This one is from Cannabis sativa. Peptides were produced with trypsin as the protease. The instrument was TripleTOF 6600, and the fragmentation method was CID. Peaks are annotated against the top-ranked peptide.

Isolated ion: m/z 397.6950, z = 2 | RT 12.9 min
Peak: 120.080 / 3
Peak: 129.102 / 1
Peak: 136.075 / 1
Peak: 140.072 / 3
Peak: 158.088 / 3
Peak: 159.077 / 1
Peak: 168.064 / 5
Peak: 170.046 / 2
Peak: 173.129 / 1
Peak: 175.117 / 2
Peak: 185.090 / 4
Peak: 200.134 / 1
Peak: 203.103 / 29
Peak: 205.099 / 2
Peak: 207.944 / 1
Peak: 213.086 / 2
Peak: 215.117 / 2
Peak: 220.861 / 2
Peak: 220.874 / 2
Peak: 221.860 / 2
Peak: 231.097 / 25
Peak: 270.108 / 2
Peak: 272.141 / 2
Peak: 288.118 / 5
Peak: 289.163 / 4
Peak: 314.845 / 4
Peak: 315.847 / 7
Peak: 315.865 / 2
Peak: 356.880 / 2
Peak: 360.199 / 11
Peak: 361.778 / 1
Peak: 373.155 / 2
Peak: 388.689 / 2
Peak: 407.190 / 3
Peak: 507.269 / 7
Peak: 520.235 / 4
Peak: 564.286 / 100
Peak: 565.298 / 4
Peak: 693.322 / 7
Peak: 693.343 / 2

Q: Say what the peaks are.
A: {"120.080": "imm(F)", "175.117": "y1", "203.103": "a2", "213.086": "b2-H2O", "215.117": "y2-NH3", "231.097": "b2", "270.108": "b3-H2O", "288.118": "b3", "289.163": "y3", "360.199": "y4", "388.689": "precursor-H2O^2", "507.269": "y5", "564.286": "y6", "693.322": "y7"}

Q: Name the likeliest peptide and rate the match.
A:
1. TEGFAGGR (confidence 99%)

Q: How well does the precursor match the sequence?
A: The theoretical m/z is 397.6932, which gives an error of +4.5 ppm.

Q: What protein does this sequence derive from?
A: Knottins-like domain-containing protein (G4B88_004790, A0A7J6DU61), residues 129 to 136; it is shared, with other genes numbering 1.

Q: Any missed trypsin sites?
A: No missed sites.